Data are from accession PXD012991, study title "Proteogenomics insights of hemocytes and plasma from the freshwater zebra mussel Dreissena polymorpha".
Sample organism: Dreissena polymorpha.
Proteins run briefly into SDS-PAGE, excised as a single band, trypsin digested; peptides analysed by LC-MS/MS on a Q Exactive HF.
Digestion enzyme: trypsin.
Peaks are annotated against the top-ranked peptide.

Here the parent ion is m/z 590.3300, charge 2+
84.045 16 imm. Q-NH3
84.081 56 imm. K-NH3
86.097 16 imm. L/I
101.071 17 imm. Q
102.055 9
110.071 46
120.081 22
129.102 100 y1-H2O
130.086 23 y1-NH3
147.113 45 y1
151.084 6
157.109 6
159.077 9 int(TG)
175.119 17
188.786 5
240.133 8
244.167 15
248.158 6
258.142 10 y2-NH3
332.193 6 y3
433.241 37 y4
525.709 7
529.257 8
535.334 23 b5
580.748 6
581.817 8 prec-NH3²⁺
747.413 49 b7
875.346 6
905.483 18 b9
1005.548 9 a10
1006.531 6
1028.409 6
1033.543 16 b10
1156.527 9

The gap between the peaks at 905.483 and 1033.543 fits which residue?
The distance between the peaks is 128.060, which fits the residue mass of glutamine (Q), 128.059.

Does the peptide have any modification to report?
No, none to report.

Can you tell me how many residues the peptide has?
Peptide length = 11 residues.

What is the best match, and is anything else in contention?
RPLPAPDTGQK
Conf.: 99%
Lower-ranked matches: nothing close

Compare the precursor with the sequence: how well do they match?
Calc. m/z 590.3277, error +4.0 ppm.

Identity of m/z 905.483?
You are looking at b9 at m/z 905.483, which corresponds to the first 9 residues (RPLPAPDTG), charge 1+.

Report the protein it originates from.
C2 domain-containing protein (DPMN_030489, A0A9D4M0X9), residues 189 to 199.